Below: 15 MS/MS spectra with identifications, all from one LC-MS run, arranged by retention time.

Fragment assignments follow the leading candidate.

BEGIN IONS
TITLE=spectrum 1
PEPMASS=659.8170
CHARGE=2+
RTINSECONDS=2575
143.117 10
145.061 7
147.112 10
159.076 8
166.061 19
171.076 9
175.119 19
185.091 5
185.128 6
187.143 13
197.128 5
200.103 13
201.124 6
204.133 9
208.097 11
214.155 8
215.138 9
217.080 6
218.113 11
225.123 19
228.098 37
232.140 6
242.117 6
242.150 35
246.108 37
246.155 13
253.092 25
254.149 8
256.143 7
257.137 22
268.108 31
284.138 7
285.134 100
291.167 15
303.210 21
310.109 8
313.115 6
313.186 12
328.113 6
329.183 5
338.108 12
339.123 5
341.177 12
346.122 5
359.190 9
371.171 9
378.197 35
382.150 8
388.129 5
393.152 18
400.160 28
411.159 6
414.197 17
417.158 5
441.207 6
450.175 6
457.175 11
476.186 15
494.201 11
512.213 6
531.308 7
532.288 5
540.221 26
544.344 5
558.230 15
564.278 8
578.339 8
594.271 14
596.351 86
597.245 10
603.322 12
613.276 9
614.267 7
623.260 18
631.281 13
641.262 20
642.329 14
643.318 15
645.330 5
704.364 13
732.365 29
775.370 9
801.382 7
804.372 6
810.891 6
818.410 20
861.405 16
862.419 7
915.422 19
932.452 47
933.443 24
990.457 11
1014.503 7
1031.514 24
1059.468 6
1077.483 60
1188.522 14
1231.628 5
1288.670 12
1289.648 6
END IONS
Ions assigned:
y1 +K 147.112
y2 +G 204.133
y3 +S 291.167
y4 +S 378.197
y5 +W 564.278
y7 +AP 732.365
y8 +E 861.405
y9 +E 990.457
y10 +S 1077.483
b2 +IQ 242.150
b3 +S 329.183
y6-H2O 643.318
y10-H2O 1059.468
y11-NH3 1188.522
y11-H2O(2+) 594.271
b2-NH3 225.123
a2 214.155
SEE-H2O internal 328.113
SEE internal 346.122
PWS internal 371.171
SEEA internal 417.158
Shortlist:
  IQSEEAPWSSGK [very strong]
Precursor error: -0.5 ppm | Cleavages seen: 9 of 11 | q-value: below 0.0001 | Organism: Cupriavidus metallidurans

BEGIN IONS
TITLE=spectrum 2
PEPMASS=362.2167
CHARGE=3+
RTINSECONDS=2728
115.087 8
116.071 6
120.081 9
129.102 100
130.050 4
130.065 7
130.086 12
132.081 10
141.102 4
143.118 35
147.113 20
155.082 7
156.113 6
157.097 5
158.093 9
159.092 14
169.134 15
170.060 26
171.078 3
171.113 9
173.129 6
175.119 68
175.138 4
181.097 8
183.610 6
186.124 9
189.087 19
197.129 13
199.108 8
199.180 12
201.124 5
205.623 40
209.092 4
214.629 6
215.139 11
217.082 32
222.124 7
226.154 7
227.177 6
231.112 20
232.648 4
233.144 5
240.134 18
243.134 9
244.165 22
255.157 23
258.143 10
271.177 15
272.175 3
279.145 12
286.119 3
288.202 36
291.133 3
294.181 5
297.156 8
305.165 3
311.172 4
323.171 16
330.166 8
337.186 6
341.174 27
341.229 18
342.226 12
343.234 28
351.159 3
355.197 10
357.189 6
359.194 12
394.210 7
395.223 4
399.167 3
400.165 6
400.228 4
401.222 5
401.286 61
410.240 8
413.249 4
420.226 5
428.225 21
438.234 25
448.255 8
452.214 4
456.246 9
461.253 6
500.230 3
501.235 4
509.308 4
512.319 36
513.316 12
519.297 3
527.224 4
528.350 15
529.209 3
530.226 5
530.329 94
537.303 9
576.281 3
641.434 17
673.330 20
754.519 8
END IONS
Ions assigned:
y1 +R 175.119
y2 +I 288.202
y3 +L 401.286
y4 +E 530.329
b2 +EK 258.143
b3 +T 359.194
b4 +P 456.246
y1-NH3 158.093
y2-NH3 271.177
y4-H2O 512.319
b2-H2O 240.134
b4-H2O 438.234
b5-H2O 537.303
Shortlist:
  EKTPVELIR [very strong]
Precursor error: -0.5 ppm | Cleavages seen: 7 of 8 | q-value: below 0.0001 | Organism: Cupriavidus metallidurans
Likely also present: LSELLGKPVK (3+), giving y1 147.113, b2 201.124, b3 330.166, y3 343.234, y5 528.350, y6 641.434, y7 754.519

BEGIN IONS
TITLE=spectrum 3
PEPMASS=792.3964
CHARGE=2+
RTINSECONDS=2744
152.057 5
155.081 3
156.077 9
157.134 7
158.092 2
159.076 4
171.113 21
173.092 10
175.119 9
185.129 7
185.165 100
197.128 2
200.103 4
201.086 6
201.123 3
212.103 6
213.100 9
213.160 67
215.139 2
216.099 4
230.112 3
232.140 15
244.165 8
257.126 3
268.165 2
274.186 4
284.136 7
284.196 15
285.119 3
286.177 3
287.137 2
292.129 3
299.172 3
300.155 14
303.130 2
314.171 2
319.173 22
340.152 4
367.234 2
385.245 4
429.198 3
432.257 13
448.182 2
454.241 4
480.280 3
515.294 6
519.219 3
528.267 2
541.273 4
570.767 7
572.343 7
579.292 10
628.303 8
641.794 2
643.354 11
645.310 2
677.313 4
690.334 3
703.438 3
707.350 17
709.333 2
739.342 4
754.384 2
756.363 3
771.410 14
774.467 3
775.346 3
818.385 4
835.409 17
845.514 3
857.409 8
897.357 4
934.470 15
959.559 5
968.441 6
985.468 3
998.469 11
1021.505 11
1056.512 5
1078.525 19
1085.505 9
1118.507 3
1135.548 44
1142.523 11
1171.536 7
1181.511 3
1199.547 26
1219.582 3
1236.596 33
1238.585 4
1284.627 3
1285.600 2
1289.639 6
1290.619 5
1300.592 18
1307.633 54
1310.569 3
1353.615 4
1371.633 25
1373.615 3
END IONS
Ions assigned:
y1 +R 175.119
y2 +G 232.140
y3 +S 319.173
y4 +L 432.257
y5 +M[+15.9949] 579.292
y6 +Q 707.350
y7 +Q 835.409
y8 +Y 998.469
y9 +S 1085.505
y10 +G 1142.523
y11 +G 1199.547
y12 +T 1300.592
y13 +A 1371.633
b2 +VI 213.160
b3 +A 284.196
b4 +T 385.245
y1-NH3 158.092
y5-CH4SO 515.294
y6-CH4SO 643.354
y7-CH4SO 771.410
y7-NH3 818.385
y8-CH4SO 934.470
y9-CH4SO 1021.505
y10-CH4SO 1078.525
y11-CH4SO 1135.548
y12-CH4SO 1236.596
y12-H2O(2+) 641.794
y13-CH4SO 1307.633
y13-H2O 1353.615
y13-H2O(2+) 677.313
b4-H2O 367.234
a2 185.165
AT-H2O internal 155.081
IA-CO internal 157.134
TG internal 159.076
AT internal 173.092
IA internal 185.129
LS internal 201.123
ATG-H2O internal 212.103
TGG internal 216.099
ATG internal 230.112
QQ internal 257.126
IAT-H2O internal 268.165
IAT internal 286.177
ATGG internal 287.137
YQ internal 292.129
TGGS internal 303.130
Shortlist:
  VIATGGSYQQM[+15.9949]LSGR [very strong]
Precursor error: +0.6 ppm | Cleavages seen: 13 of 14 | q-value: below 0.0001 | Organism: Cupriavidus metallidurans

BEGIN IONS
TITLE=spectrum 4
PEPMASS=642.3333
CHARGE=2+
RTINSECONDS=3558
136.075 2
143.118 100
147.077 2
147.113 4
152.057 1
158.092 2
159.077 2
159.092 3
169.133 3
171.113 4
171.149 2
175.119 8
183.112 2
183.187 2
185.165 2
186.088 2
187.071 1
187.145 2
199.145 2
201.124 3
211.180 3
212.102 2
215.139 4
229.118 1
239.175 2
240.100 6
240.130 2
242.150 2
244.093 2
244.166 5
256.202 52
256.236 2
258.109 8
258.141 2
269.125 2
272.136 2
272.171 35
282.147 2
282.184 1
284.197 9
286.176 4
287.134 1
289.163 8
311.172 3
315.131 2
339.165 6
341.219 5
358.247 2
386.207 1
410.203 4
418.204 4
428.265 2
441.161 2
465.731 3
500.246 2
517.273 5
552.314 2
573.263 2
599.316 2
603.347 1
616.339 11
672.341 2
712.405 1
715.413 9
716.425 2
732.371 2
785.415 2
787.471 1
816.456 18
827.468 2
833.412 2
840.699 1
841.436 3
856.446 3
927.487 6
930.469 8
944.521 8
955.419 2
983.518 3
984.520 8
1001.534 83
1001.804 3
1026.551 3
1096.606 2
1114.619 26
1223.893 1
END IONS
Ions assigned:
y1 +R 175.119
y2 +P 272.171
y5 +DAD 573.263
y7 +LV 785.415
y8 +A 856.446
y9 +A 927.487
y10 +V 1026.551
b2 +EQ 258.109
y1-NH3 158.092
b2-H2O 240.100
b3-H2O 339.165
b4-H2O 410.203
Shortlist:
  EQVAALVDADPR [strong]
Precursor error: +0.2 ppm | Cleavages seen: 7 of 11 | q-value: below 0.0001 | Organism: Cupriavidus metallidurans

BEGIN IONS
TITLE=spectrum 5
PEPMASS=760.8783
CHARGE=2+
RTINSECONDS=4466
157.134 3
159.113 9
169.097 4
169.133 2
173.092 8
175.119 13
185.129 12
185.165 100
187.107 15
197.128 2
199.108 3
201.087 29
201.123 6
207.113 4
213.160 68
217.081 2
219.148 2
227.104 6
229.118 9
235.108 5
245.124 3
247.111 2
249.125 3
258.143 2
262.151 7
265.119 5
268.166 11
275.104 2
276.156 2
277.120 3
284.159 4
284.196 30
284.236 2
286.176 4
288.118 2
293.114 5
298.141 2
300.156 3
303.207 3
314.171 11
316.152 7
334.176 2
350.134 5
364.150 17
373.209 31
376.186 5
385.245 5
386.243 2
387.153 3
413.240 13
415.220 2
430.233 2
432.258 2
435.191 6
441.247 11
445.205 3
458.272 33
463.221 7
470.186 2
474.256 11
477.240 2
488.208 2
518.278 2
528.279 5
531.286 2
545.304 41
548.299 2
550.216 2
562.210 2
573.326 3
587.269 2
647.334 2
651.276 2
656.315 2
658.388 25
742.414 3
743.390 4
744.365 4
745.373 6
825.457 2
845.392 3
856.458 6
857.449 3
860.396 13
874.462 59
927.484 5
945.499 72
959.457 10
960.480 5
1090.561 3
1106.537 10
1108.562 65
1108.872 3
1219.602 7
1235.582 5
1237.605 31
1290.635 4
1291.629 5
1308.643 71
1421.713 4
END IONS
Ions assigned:
y2 +EK 276.156
y3 +P 373.209
y4 +T 474.256
y5 +V 573.326
y7 +GD 745.373
y8 +D 860.396
y9 +V 959.457
y10 +F 1106.537
y11 +E 1235.582
b2 +VS 187.107
b3 +V 286.176
b4 +E 415.220
y2-H2O 258.143
b2-H2O 169.097
b3-H2O 268.166
a2 159.113
Shortlist:
  VSVEFVDGDVTPEK [strong]
Precursor error: +0.9 ppm | Cleavages seen: 10 of 13 | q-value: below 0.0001 | Organism: Cupriavidus metallidurans
Likely also present: VIAEYADTLSPVSR (2+), giving y1 175.119, b2 213.160, y2 262.151, b3 284.196, b4 413.240, y4 458.272, y5 545.304, y6 658.388, y8 874.462, y9 945.499, y10 1108.562, y11 1237.605, y12 1308.643

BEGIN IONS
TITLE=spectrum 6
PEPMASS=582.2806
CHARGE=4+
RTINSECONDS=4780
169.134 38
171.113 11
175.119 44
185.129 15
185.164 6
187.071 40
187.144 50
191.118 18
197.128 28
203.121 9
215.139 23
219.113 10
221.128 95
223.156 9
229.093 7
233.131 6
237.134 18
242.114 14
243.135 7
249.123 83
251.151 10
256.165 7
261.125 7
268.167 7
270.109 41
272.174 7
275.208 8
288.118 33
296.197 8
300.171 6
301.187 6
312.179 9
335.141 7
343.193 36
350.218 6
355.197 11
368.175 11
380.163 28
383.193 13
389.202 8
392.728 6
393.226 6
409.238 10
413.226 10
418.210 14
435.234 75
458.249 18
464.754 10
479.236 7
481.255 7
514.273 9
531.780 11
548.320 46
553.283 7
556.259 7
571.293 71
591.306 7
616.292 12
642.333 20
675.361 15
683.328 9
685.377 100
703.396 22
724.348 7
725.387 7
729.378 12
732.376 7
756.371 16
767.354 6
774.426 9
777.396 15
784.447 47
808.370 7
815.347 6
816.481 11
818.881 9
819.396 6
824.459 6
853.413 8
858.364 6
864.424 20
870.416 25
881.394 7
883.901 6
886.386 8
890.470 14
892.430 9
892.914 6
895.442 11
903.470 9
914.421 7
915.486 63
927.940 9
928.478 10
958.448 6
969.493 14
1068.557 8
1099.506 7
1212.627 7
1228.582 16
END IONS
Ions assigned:
y1 +R 175.119
y2 +H 312.179
y3 +T 413.226
y4 +T 514.273
y5 +G 571.293
y6 +A 642.333
y7 +N 756.371
y8 +N 870.416
y9 +V 969.493
y10 +V 1068.557
y11 +C[+57.0215] 1228.582
y12(2+) +H 683.328
y15(2+) +GDV 818.881
y16(2+) +F 892.430
y17(2+) +A 927.940
b2 +DA 187.071
b3 +T 288.118
y4-NH3(2+) 249.123
y5-H2O 553.283
y13-NH3(2+) 724.348
y16-NH3(2+) 883.901
b3-H2O 270.109
b4-H2O 383.193
LAA internal 256.165
Shortlist:
  DATLAAFGDVHC[+57.0215]VVNNAGTTHR [very strong]
Precursor error: +0.5 ppm | Cleavages seen: 17 of 21 | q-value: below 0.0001 | Organism: Cupriavidus metallidurans
Likely also present: TFMVHIPYR (2+), giving b3 380.163, y3 435.234, b4 479.236, y4 548.320, b5 616.292, y5 685.377, b6 729.378, y6 784.447, y7 915.486

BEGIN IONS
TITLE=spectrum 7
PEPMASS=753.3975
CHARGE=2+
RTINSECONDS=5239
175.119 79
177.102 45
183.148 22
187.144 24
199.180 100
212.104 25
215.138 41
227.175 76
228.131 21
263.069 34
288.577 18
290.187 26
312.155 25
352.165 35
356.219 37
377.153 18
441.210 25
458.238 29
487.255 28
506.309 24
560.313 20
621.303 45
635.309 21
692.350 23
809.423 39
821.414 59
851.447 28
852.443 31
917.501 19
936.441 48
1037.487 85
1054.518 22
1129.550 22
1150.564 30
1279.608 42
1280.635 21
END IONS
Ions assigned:
y1 +R 175.119
y4 +PAD 458.238
y5 +Y 621.303
y7 +TV 821.414
y8 +D 936.441
y9 +T 1037.487
y10 +I 1150.564
y11 +E 1279.608
b2 +IL 227.175
b3 +E 356.219
y4-NH3 441.210
a2 199.180
IT-CO internal 187.144
IT internal 215.138
Shortlist:
  ILEITDTVYPADR [very strong]
Precursor error: +2.1 ppm | Cleavages seen: 8 of 12 | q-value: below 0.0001 | Organism: Cupriavidus metallidurans

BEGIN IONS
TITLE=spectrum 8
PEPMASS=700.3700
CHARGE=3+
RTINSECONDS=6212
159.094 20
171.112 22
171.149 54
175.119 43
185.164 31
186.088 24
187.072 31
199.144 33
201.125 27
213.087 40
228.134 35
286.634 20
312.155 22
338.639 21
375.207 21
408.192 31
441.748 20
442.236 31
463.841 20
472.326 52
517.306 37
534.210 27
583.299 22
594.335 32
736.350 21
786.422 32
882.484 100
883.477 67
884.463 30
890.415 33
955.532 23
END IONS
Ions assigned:
y1 +R 175.119
y5 517.306
y9 882.484
y9(2+) 441.748
b2 +VQ 228.134
b3 +F 375.207
PDV internal 312.155
Shortlist:
  VQFIM[+15.9949]PDVTVAPGPNSVVGR [strong]
Precursor error: +0.0 ppm | Cleavages seen: 5 of 19 | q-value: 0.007 | Organism: Cupriavidus metallidurans

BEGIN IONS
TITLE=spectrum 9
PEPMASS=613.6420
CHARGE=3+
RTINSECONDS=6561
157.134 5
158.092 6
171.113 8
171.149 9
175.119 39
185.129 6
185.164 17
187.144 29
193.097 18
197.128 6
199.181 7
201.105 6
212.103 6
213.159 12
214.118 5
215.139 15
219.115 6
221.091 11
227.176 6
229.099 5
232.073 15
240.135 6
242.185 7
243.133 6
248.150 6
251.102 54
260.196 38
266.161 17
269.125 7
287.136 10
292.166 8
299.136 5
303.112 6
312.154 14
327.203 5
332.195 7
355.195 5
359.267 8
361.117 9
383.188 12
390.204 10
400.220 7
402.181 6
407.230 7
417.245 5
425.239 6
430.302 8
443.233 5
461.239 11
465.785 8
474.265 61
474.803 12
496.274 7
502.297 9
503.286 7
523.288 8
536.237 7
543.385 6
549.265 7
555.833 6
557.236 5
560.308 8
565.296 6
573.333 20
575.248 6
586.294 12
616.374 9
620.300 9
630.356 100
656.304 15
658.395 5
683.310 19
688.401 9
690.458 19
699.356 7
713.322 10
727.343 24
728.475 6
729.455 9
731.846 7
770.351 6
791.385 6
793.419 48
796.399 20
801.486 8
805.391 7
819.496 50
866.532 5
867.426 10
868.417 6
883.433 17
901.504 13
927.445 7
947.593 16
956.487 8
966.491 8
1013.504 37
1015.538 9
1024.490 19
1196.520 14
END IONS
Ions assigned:
y1 +R 175.119
y3 +IE 417.245
y4 +G 474.265
y5 +V 573.333
y6 +G 630.356
y7 +Y 793.419
y8 +Y 956.487
y9 +G 1013.504
b4 425.239
b5 +A 496.274
b6 +C[+57.0215] 656.304
b7 +A 727.343
b9 +VG 883.433
y1-NH3 158.092
y2-NH3 287.136
y3-NH3 400.220
b4-H2O 407.230
GVG internal 214.118
AC[+57.0215]A internal 303.112
PDV internal 312.154
GVGI internal 327.203
VAC[+57.0215]A internal 402.181
Shortlist:
  LPDVAC[+57.0215]AVGYYGVGIER [very strong]
Precursor error: +0.5 ppm | Cleavages seen: 12 of 16 | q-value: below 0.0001 | Organism: Cupriavidus metallidurans

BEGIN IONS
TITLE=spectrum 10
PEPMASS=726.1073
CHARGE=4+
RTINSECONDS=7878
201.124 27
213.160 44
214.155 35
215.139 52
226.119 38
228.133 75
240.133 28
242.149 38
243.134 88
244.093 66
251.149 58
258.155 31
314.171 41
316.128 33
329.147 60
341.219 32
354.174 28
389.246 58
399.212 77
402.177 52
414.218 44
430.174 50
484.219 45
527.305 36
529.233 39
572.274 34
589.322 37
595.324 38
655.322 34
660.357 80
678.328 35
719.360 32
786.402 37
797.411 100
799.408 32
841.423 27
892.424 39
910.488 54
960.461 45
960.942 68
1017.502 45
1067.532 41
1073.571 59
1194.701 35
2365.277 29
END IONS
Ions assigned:
y3 +LEK 389.246
y5 +AE 589.322
y6 +A 660.357
y7 +H 797.411
y7(2+) 399.212
y8 +L 910.488
y9 +Y 1073.571
y17(2+) 960.461
y18(3+) +L 678.328
b3 +GGE 244.093
b4 +W 430.174
b5 +V 529.233
a4 402.177
AEL internal 314.171
VQI internal 341.219
WVQ internal 414.218
Shortlist:
  GGEWVQIVLHGESYSDAYLHAAELEK [strong]
Precursor error: +0.7 ppm | Cleavages seen: 11 of 25 | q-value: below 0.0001 | Organism: Cupriavidus metallidurans

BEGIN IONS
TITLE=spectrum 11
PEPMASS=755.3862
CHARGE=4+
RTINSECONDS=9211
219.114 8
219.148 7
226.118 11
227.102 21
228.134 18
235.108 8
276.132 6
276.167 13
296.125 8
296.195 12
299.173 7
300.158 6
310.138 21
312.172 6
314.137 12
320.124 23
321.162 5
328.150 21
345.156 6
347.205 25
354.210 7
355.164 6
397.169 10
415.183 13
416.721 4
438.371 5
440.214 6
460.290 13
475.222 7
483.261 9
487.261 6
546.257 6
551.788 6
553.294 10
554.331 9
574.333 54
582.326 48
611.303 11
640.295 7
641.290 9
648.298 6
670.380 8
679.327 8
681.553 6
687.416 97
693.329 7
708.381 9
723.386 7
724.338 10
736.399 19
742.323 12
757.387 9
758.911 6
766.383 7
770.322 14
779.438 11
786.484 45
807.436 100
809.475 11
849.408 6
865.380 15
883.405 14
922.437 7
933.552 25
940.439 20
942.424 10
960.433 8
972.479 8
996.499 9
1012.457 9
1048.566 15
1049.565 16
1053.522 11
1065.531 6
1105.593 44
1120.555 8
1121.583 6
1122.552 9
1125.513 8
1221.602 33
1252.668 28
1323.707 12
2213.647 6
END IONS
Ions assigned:
y2 +TR 276.167
y3 +A 347.205
y4 +L 460.290
y5 +N 574.333
y6 +L 687.416
y7 +V 786.484
y8 +F 933.552
y9 +D 1048.566
y10 +G 1105.593
y10(2+) 553.294
y11 +F 1252.668
y12 +A 1323.707
b4 354.210
b5 +E 483.261
b6 +V 582.326
b8 +PG 736.399
b9 +A 807.436
b12 +PSE 1120.555
b13 +T 1221.602
b13(2+) 611.303
y6-NH3 670.380
b11-H2O(2+) 487.261
b12-H2O(2+) 551.788
b16-NH3(2+) 766.383
a6 554.331
a9 779.438
FA internal 219.114
GPA internal 226.118
PE internal 227.102
LN internal 228.134
AFG internal 276.132
PSE-H2O internal 296.125
NLA internal 299.173
AEV internal 300.158
ETP-H2O internal 310.138
PSE internal 314.137
FGD internal 320.124
ETP internal 328.150
GPAE internal 355.164
PSET internal 415.183
PETF internal 475.222
PETFA internal 546.257
PETFAF internal 693.329
y9 iso1 1049.565
Shortlist:
  KGPAEVPGAPSETPETFAFGDFVLNLATR [very strong]
Precursor error: +0.7 ppm | Cleavages seen: 18 of 28 | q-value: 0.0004 | Organism: Cupriavidus metallidurans

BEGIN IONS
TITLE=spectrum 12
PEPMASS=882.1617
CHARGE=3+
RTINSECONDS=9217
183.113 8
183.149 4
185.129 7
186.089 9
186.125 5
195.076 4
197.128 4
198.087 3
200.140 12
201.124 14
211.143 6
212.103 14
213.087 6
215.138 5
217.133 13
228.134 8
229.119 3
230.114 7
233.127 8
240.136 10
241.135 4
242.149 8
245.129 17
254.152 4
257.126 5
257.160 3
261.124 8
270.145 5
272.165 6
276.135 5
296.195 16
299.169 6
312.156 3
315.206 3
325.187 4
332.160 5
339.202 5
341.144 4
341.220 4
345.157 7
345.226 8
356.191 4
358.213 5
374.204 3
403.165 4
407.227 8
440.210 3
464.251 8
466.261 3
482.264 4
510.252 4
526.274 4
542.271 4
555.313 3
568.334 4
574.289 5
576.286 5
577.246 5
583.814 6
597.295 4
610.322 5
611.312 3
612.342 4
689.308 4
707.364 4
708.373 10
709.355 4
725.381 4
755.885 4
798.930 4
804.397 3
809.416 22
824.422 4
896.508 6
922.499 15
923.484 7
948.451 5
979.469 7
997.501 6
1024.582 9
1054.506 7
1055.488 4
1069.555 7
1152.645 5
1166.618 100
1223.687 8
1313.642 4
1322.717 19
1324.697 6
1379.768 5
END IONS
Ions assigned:
y3 +GLR 345.226
y6 +AYE 708.373
y7 +T 809.416
y8 +I 922.499
y9 +F 1069.555
y10 +P 1166.618
y10(2+) 583.814
y12 +GV 1322.717
b2 +AK 200.140
b12 1152.645
b13 +A 1223.687
b13(2+) 612.342
b15 +VG 1379.768
y9-H2O(2+) 526.274
y18-NH3(2+) 923.484
b2-NH3 183.113
GAV internal 228.134
GVP internal 254.152
PAT internal 270.145
AGAV internal 299.169
PFI internal 358.213
Shortlist:
  AKPATLSLLEAGAVGVPFITAYEGLR [strong]
Precursor error: -0.1 ppm | Cleavages seen: 11 of 25 | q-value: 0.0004 | Organism: Cupriavidus metallidurans

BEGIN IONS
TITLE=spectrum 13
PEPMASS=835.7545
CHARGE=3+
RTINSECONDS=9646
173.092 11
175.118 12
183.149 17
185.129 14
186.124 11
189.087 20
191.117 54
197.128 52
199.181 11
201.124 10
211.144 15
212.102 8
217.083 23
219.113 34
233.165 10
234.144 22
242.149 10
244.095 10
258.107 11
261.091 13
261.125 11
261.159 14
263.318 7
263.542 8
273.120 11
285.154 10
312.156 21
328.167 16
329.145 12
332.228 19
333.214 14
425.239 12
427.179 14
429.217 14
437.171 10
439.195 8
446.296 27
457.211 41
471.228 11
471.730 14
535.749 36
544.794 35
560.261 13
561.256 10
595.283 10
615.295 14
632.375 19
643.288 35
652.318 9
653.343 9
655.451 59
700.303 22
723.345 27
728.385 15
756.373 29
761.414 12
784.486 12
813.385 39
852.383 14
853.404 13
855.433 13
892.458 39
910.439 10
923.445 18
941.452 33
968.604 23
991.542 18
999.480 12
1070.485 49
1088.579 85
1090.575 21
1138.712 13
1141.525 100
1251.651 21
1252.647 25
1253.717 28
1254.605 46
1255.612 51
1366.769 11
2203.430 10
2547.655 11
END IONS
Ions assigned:
y2 +SK 234.144
y3 +V 333.214
y4 +L 446.296
y5 +W 632.375
y6 +E 761.414
y7 +M 892.458
y8 +V 991.542
y9 +P 1088.579
y9(2+) 544.794
y10 +Y 1251.651
b2 +AF 219.113
b6 643.288
b7 +G 700.303
b8 +L 813.385
b9 +Q 941.452
b9(2+) 471.228
b10 +E 1070.485
b10(2+) 535.749
b11 +A 1141.525
b12 +I 1254.605
b9-H2O 923.445
a2 191.117
AI internal 185.129
PV internal 197.128
LQ internal 242.149
QE internal 258.107
ME internal 261.091
YP internal 261.125
PVM internal 328.167
QEA internal 329.145
PVME internal 457.211
PVMEWL internal 756.373
y10 iso1 1252.647
b12 iso1 1255.612
Shortlist:
  AFEASHGLQEAIYPVMEWLVSK [very strong]
Precursor error: +0.3 ppm | Cleavages seen: 16 of 21 | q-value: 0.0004 | Organism: Cupriavidus metallidurans

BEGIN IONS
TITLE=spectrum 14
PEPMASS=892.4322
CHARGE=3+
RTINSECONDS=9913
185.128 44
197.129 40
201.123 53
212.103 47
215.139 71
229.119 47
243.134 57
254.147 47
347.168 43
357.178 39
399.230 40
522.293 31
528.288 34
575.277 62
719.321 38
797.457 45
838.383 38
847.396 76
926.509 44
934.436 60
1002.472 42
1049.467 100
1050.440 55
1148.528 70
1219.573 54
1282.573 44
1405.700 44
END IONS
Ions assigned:
y3 +GDR 347.168
y5 +VE 575.277
y8 +DLM 934.436
y9 +D 1049.467
y10 +V 1148.528
y11 +A 1219.573
b2 +LE 243.134
b3 +N 357.178
a2 215.139
DL-CO internal 201.123
PN internal 212.103
DL internal 229.119
Shortlist:
  LENQPNLMLFQQAVDDLMVEGDR [strong]
Precursor error: +0.6 ppm | Cleavages seen: 8 of 22 | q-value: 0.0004 | Organism: Cupriavidus metallidurans

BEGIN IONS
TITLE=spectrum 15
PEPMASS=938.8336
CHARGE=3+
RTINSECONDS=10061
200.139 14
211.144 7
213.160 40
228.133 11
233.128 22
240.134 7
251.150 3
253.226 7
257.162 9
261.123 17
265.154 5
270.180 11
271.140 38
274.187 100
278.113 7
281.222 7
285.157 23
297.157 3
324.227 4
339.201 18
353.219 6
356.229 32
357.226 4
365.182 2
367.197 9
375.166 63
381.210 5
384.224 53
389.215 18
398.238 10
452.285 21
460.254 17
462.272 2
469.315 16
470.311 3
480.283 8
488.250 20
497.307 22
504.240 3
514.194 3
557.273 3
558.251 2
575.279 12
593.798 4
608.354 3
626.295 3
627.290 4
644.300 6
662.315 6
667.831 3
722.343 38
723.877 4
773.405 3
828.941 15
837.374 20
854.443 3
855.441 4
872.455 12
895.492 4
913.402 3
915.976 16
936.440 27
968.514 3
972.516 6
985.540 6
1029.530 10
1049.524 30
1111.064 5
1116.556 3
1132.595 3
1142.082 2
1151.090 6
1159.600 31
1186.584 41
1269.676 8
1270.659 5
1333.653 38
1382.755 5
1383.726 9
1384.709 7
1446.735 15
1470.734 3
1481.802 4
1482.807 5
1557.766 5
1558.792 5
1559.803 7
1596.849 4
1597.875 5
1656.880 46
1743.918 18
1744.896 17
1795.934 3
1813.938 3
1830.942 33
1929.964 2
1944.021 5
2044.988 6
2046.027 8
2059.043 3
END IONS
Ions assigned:
y2 +VR 274.187
y3 +D 389.215
y4 +D 504.240
y5 +A 575.279
y6 +F 722.343
y7 +D 837.374
y8 +V 936.440
y9 +L 1049.524
y10 +H 1186.584
y10(2+) 593.798
y11 +F 1333.653
y12 +L 1446.735
y12(2+) 723.877
y13 +L 1559.803
y14 +P 1656.880
y14(2+) 828.941
y15 +S 1743.918
y15(2+) 872.455
y16 +S 1830.942
y16(2+) 915.976
y17 +I 1944.021
y17(2+) 972.516
y18(2+) +N 1029.530
y19(2+) +Y 1111.064
y20(2+) +P 1159.600
b2 +IV 213.160
b3 +G 270.180
b4 +N 384.224
b5 +L 497.307
y2-NH3 257.162
y5-H2O 557.273
y5-NH3 558.251
y20-NH3(2+) 1151.090
b4-NH3 367.197
b5-NH3 480.283
b8-NH3 854.443
a4 356.229
a5 469.315
NL-CO internal 200.139
LP internal 211.144
NL internal 228.133
PY-CO internal 233.128
HL internal 251.150
PY internal 261.123
VGN internal 271.140
YN internal 278.113
GNL internal 285.157
PLL internal 324.227
PYN internal 375.166
NLPY internal 488.250
PLLFH internal 608.354
PYNISS internal 662.315
Shortlist:
  IVGNLPYNISSPLLFHLVDFADDVR [very strong]
Precursor error: +1.3 ppm | Cleavages seen: 22 of 24 | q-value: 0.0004 | Organism: Cupriavidus metallidurans

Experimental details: Sample from Cupriavidus metallidurans CH34. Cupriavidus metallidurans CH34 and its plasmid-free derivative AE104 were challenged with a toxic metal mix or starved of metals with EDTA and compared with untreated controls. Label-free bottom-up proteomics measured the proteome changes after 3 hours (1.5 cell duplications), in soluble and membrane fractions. Conditions of this sample: medium: Tris-buffered mineral salt medium with sodium gluconate. Digestion of the proteins employed trypsin. Fragment spectra were generated by HCD and measured on Orbitrap Exploris 480.